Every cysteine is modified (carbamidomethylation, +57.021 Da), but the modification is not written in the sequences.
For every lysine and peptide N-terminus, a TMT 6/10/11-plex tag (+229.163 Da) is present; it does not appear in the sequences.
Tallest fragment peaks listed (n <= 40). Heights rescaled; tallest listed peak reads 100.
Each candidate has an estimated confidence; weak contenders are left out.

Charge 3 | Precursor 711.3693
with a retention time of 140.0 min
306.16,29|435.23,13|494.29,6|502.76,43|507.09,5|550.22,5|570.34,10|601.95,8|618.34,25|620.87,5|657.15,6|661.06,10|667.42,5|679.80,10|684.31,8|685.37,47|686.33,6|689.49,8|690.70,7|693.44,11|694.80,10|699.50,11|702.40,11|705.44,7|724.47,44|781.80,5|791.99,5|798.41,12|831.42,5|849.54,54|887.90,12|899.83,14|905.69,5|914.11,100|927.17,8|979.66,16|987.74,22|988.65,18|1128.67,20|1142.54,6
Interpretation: QLVDISQDNALRDEMR (prob. 0.99)
Matched intensity: 66%
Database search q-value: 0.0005
Species: Rattus norvegicus
Neutral mass: 2131.086 Da
Cleavage: one end was not made by the enzyme
Order not shown by the fragments: S6-D8, N9-R12
Assigned peaks:
306.16,29 = y2|435.23,13 = y3|494.29,6 = ?|502.76,43 = y8^2|507.09,5 = ?|550.22,5 = y4|570.34,10 = b3|601.95,8 = ?|618.34,25 = ?|620.87,5 = ?|657.15,6 = ?|661.06,10 = ?|667.42,5 = b4-H2O|679.80,10 = ?|684.31,8 = ?|685.37,47 = b4|686.33,6 = b4 iso1|689.49,8 = ?|690.70,7 = ?|693.44,11 = ?|694.80,10 = ?|699.50,11 = ?|702.40,11 = ?|705.44,7 = ?|724.47,44 = y12^2|781.80,5 = y13^2|791.99,5 = b12^2|798.41,12 = b5|831.42,5 = y14^2|849.54,54 = b13^2|887.90,12 = y15^2|899.83,14 = ?|905.69,5 = ?|914.11,100 = b14^2|927.17,8 = ?|979.66,16 = b15^2|987.74,22 = ?|988.65,18 = ?|1128.67,20 = b8|1142.54,6 = ?

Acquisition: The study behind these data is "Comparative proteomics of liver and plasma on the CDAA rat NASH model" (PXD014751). Species of origin: Rattus norvegicus. Recorded for this sample: strain: Han Wistar (RjHan:WI); time: 12 weeks on diet; diet: CDAA and CSAA animals mixed in one TMT plex. Digestion protease: trypsin. How were the spectra acquired? On Orbitrap Fusion Lumos, using CID. Fragment tolerance: 0.5 m/z.